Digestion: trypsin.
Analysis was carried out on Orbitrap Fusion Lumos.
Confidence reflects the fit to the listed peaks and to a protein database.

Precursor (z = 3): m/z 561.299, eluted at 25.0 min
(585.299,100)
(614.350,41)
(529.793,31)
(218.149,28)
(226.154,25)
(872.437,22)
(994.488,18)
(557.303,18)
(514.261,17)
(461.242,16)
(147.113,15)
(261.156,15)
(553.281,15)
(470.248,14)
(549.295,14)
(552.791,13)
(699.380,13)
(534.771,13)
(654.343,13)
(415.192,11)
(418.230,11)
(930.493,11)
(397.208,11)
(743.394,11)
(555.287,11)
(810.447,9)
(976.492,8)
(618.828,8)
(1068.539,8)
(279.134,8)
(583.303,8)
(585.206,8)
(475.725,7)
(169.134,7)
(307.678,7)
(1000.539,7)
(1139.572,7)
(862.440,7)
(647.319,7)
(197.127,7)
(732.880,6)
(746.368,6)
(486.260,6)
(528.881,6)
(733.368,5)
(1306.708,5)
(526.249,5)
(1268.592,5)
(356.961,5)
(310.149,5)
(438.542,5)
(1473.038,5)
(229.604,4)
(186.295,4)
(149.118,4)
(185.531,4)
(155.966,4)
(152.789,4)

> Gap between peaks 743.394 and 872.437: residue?
Subtraction gives 129.043, which matches the residue mass of glutamate (E) (129.043).

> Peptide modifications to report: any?
No, none.

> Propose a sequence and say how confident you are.
REEVAPKEEPVAEAK (99%)

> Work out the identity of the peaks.
y1 at 147.113, int. PV-CO at 169.134, int. PV at 197.127, y2 at 218.149, int. PK at 226.154, y6 2+ at 307.678, b7-NH3 2+ at 397.208, b3 at 415.192, y4 at 418.230, b8-H2O 2+ at 461.242, b8 2+ at 470.248, b4 at 514.261, b9-NH3 2+ at 526.249, b9 2+ at 534.771, y10 2+ at 549.295, parent-H2O 3+ at 555.287, a5 at 557.303, b10 2+ at 583.303, b5 at 585.299, y6 at 614.350, b13 2+ at 732.880, y7 at 743.394, b7 at 810.447, y8 at 872.437, y9 at 1000.539, b9 at 1068.539

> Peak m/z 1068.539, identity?
You are looking at b9 at m/z 1068.539, which corresponds to the first 9 residues (REEVAPKEE), charge 1+.

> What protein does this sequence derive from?
Neurofilament medium polypeptide (NEFM, A0A6J2DHG9), residues 594 to 608.

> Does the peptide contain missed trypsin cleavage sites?
2 missed: after R1 and K7.

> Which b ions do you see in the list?
b3, b4, b5, b7, b8, b9, b10 and b13.